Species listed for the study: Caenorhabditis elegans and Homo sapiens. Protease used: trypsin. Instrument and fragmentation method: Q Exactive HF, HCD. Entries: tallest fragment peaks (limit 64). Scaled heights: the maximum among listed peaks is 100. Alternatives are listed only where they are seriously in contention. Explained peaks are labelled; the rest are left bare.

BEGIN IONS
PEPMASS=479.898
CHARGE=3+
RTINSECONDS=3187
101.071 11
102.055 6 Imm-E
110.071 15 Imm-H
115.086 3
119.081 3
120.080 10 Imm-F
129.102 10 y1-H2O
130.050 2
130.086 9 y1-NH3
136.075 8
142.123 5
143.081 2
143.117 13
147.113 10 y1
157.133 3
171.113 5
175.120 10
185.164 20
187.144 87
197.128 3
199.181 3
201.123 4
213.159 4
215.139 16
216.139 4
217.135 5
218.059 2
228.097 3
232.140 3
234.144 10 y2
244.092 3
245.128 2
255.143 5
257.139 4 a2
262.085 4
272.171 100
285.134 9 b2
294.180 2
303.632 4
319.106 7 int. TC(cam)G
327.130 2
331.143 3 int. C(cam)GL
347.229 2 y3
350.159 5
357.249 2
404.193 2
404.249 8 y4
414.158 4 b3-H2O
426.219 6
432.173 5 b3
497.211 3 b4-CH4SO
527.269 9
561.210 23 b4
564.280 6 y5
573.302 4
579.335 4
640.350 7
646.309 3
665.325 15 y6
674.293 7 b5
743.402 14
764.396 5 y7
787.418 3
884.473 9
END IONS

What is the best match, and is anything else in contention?
HFM(ox)ELVTC(cam)GLSK
Reliability: secure

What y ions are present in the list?
y1, y2, y3, y4, y5, y6 and y7.

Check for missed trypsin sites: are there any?
It has none.

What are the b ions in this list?
b2, b3, b4 and b5.

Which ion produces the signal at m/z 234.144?
The m/z 234.144 peak is y2, meaning the last 2 residues (SK), charge 1+.